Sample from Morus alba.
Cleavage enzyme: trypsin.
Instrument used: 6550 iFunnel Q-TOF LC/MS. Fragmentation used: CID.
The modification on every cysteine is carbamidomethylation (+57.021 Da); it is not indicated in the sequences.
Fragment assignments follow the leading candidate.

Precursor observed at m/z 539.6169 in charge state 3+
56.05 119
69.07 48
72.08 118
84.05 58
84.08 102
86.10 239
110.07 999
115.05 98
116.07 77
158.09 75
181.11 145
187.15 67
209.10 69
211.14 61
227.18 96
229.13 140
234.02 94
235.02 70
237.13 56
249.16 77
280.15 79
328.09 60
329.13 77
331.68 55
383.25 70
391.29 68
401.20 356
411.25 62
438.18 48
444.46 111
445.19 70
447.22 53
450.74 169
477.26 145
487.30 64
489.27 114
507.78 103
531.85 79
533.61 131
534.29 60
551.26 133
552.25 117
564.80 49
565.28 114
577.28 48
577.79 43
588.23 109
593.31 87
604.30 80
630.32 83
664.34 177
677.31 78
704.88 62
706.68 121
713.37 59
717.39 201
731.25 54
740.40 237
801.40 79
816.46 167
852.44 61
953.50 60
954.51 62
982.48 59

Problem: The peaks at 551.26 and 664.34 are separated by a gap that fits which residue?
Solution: The interval measures 113.08 and matches leucine or isoleucine (L/I), residue mass 113.08.

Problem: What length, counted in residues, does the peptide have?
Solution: A total of 15 residues.

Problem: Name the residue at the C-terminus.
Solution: Arginine (R)

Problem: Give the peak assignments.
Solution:
72.08	imm(V)
86.10	imm(L/I)
110.07	imm(H)
181.11	a2
209.10	b2
401.20	b7^2
450.74	b8^2
477.26	y9^2
489.27	y5
533.61	precursor-18^3
551.26	b5
564.80	b10^2
593.31	b11^2
604.30	y6
664.34	b6
704.88	y13^2
713.37	b14-17^2
717.39	y7
740.40	y14^2
801.40	b7
816.46	y8

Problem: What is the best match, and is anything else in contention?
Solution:
1. HADNLLHVLDGVSAR (90%)

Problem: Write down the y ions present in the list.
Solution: y5, y6, y7, y8, y9, y13 and y14.